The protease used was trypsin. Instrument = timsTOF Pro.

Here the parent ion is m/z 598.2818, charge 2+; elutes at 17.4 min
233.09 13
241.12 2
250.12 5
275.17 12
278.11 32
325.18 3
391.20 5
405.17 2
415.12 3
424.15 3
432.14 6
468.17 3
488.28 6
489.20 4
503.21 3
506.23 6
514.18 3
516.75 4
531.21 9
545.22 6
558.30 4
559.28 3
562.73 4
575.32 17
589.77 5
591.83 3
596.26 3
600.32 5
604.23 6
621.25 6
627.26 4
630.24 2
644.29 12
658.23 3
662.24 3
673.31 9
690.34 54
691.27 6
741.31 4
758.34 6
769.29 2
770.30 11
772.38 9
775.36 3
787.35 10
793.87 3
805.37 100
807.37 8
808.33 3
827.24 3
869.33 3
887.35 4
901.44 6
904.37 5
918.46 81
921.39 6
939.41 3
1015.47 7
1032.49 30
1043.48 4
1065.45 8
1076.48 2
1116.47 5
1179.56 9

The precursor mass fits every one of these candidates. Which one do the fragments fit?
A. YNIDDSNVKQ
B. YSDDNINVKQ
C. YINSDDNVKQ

Best fit: A

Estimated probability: 99%
Peak annotations:
  805.37 y7
  918.46 y8
  690.34 y6
  278.11 b2
  1032.49 y9
  575.32 y5
  275.17 y2
  787.35 y7-H2O
  673.31 y6-NH3
  1015.47 y9-NH3
  621.25 b5
  921.39 b8
  901.44 y8-NH3
  604.23 b5-NH3
  488.28 y4
  506.23 b4
  589.77 parent-NH3²⁺
  904.37 b8-NH3
  391.20 b3
  250.12 a2
  489.20 b4-NH3
  516.75 y9²⁺